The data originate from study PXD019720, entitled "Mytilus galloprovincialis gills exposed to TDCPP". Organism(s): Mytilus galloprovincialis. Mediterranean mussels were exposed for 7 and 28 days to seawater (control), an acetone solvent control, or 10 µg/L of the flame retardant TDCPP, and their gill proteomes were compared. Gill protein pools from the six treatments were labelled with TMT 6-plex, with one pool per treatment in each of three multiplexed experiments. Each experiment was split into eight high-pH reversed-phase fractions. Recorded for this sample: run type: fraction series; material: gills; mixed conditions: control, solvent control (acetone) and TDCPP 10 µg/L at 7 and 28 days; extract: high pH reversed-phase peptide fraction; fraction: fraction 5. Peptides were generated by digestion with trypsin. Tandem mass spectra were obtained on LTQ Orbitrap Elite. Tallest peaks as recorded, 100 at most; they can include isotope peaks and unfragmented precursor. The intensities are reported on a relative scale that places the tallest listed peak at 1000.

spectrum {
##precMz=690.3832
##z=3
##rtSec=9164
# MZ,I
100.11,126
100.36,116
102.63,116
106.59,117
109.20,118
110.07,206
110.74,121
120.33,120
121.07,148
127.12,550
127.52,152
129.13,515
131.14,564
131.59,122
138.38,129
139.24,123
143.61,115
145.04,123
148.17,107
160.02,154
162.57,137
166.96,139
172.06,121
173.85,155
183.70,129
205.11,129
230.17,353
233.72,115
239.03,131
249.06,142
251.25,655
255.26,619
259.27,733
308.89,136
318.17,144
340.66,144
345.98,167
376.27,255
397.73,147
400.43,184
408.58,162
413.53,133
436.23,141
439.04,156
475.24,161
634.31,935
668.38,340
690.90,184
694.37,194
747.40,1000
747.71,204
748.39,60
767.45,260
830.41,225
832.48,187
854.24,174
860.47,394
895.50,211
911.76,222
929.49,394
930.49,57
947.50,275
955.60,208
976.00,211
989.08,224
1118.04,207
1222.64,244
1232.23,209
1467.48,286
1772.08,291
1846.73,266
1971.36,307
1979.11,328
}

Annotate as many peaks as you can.
y1 +K(+229.16) at 376.27 | y3 +YE at 668.38 | y4 +V at 767.45 | y5 +Q at 895.50 | b4 at 634.31 | b5 +I at 747.40 | b6 +L at 860.47 | b7 +S at 947.50 | b7-H2O at 929.49 | a6 at 832.48 | whole tag at 230.17 | tag reporter at 127.12 | tag reporter at 129.13 | tag reporter at 131.14 | b7-H2O isotope at 930.49

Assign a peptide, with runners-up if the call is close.
* (+229.16)-MSGEILSVQQVYEK(+229.16), probability 0.99